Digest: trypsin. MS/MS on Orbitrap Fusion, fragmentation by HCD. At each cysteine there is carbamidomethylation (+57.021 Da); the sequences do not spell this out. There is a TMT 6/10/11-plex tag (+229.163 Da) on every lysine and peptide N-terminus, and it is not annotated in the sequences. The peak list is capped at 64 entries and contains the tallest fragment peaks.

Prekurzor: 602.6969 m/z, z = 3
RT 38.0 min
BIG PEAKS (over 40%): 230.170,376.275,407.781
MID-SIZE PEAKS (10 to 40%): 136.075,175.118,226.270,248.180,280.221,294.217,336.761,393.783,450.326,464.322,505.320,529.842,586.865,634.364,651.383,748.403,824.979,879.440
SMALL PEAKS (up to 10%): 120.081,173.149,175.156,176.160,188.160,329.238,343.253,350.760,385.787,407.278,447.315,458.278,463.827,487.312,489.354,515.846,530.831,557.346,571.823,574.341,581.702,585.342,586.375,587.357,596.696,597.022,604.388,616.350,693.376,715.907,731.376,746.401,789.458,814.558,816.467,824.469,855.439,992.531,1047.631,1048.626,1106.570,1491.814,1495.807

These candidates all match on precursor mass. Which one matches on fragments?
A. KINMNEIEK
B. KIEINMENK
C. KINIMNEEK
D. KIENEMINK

Candidate C: KINIMNEEK. b and y ion matches: 10 for A, 5 for B, 16 for C and 5 for D.

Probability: 99%
Peak assignments:
intact tag	230.170
b1++	294.217
b2++	350.760
y1+	376.275
b3++	407.781
b4++	464.322
y2-H2O+	487.312
y2+	505.320
b5++	529.842
b6++	586.865
prec-H2O+++	596.696
prec-NH3+++	597.022
y3-H2O+	616.350
y3+	634.364
b7++	651.383
b8++	715.907
y4-NH3+	731.376
y4+	748.403
b3+	814.558
y5+	879.440
y6+	992.531
y7+	1106.570